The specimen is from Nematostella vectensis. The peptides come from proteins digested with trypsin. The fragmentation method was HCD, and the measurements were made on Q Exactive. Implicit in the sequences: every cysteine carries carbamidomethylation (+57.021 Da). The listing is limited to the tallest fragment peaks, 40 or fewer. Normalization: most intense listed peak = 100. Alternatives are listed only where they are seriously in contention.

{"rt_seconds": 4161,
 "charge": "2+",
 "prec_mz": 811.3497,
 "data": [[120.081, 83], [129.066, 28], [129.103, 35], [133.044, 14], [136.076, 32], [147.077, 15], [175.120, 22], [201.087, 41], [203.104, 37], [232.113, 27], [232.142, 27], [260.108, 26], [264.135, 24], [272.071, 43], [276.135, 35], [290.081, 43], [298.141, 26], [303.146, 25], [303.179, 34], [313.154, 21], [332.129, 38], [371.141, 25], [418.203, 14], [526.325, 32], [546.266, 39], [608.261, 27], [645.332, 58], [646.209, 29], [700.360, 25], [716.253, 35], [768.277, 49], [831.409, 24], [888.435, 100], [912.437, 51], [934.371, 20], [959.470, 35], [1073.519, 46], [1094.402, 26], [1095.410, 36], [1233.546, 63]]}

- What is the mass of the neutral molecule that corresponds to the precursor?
  Multiplying (m/z − 1.00728) by 2 gives a neutral mass of 1620.685 Da.

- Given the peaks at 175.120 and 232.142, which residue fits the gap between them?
  Measured gap 57.022 versus residue mass 57.021: a match to glycine (G).

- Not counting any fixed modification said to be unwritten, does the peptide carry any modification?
  The answer is no.

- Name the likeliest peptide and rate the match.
  ECVCNAGWVQDAGR - confident, 99%

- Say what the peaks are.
  internal AG (129.066); imm. C(cam) (133.044); y1 (175.120); internal CV-28 (232.113); y2 (232.142); internal CV (260.108); b2-18 (272.071); b2 (290.081); y3 (303.179); b3-18 (371.141); y4 (418.203); y5 (546.266); y6 (645.332); b6-18 (716.253); y7 (831.409); y8 (888.435); y9 (959.470); y10 (1073.519); y11 (1233.546)

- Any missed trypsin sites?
  Zero missed sites.

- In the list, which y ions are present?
  y1, y2, y3, y4, y5, y6, y7, y8, y9, y10 and y11.